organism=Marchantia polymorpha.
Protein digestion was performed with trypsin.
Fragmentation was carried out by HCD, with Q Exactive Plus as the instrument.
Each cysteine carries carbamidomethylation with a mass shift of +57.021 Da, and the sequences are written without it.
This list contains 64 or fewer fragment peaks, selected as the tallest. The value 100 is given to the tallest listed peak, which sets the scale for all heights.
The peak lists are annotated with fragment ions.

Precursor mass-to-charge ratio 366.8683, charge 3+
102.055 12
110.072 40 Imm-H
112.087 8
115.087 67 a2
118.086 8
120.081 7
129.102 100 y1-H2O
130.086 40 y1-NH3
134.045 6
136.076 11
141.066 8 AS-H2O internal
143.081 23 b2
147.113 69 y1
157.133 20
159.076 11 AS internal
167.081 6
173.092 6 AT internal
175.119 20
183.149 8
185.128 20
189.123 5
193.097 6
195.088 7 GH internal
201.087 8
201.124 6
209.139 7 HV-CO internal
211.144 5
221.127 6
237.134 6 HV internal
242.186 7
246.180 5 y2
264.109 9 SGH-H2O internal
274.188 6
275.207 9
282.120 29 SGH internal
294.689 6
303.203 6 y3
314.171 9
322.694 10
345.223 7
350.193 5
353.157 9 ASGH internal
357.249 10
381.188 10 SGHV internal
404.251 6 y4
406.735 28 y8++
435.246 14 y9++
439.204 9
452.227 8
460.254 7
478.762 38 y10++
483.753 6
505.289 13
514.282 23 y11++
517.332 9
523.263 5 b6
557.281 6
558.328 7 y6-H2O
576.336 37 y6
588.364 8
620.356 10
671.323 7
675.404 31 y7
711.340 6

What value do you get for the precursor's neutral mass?
Neutral mass: 1097.583 Da; formula: (m/z − 1.00728) × 3.

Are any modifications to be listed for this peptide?
No, nothing to report.

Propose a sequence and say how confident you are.
AASGHVATTGVK, secure